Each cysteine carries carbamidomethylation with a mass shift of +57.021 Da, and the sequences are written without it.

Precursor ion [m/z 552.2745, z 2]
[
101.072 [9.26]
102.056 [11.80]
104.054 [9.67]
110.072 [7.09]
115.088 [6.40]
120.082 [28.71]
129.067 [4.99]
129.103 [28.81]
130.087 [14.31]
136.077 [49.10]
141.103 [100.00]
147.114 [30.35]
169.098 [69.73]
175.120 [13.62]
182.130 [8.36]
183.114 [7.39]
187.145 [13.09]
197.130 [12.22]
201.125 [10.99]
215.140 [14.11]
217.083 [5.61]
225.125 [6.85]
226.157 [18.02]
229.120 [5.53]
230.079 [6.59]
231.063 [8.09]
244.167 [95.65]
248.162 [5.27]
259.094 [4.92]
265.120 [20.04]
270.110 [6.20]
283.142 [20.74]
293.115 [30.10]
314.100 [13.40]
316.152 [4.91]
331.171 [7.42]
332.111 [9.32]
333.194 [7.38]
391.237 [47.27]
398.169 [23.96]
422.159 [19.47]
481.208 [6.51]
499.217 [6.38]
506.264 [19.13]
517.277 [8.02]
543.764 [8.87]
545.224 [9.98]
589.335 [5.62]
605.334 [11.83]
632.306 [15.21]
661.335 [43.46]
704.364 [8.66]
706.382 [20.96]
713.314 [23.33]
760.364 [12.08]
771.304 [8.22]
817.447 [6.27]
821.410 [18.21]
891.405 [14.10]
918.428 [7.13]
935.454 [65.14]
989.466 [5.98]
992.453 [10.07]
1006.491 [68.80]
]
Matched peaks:
* 147.11 = y1
* 244.17 = y2
* 391.24 = y3
* 506.26 = y4
* 605.33 = y5
* 706.38 = y6
* 821.41 = y7
* 935.45 = y8
* 1006.49 = y9
* 169.10 = b2
* 283.14 = b3
* 398.17 = b4
* 499.22 = b5
* 713.31 = b7
* 129.10 = y1-H2O
* 130.09 = y1-NH3
* 226.16 = y2-H2O
* 918.43 = y8-NH3
* 989.47 = y9-NH3
* 481.21 = b5-H2O
* 141.10 = a2
* 543.76 = parent-NH3 2+
* 183.11 = int(TV-H2O)
* 201.13 = int(TV)
* 217.08 = int(DT)
* 230.08 = int(ND)
* 316.15 = int(DTV)
* 120.08 = immonium F
Call: PANDTVDFPK
Estimated confidence: 0.99
Chemical formula: C49H74N12O17
Monoisotopic mass: 1102.5295 Da
Share of listed intensity explained: 64%
Bond coverage: 9 of 9
Source protein: Catenin delta-1 (CTNND1, O60716)
Residues: 639-648
Species: Homo sapiens
Neutral mass: 1102.534 Da
Order not shown by the fragments: none

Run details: The specimen is from Homo sapiens. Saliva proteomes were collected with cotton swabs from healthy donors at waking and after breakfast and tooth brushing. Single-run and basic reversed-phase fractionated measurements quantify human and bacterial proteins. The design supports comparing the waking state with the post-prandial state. Sample conditions: material: saliva; clinical group: healthy; fraction: 8. Fragmentation by HCD.